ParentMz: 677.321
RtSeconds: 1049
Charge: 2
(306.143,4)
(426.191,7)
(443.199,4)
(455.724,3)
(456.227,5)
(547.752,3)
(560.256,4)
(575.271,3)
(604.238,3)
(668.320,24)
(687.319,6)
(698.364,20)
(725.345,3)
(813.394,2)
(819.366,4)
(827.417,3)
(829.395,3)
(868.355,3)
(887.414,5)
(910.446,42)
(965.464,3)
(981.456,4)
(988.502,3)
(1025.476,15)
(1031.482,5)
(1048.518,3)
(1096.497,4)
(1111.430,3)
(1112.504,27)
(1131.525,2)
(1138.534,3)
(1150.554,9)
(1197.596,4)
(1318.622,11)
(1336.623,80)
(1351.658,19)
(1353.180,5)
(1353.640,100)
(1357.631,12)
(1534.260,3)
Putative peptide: QISDPDVRHTW [very strong]
Calculated monoisotopic mass: 1352.6473 Da
Share of listed intensity explained: 58%
Cleavages seen: 8 of 10
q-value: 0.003
Protein: Plexin-A3 (PLXNA3, P51805)
Location: 1705-1715
Precursor neutral mass: 1352.627 Da
Residues the ladder does not order: Q1-I2, V7-R8
Explained peaks: {"306.143": "y2", "443.199": "y3", "698.364": "y5", "813.394": "y6", "910.446": "y7", "455.724": "y7++", "1025.476": "y8", "1112.504": "y9", "456.227": "b8++", "1048.518": "b9", "575.271": "b10++", "547.752": "y9-H2O++", "426.191": "b4-H2O", "1031.482": "b9-NH3", "1131.525": "b10-H2O", "668.320": "precursor-H2O++", "1353.640": "precursor"}

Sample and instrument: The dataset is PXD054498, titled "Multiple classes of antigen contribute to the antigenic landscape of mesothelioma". Organism: Homo sapiens. Sample details: material: pleural effusion cells; clinical group: epithelioid malignant pleural mesothelioma; extract: HLA class I peptides (W6/32 immunoprecipitation). Note that the peptides were measured with no protease digestion. Spectrometer: Bruker Daltonics timsTOF series.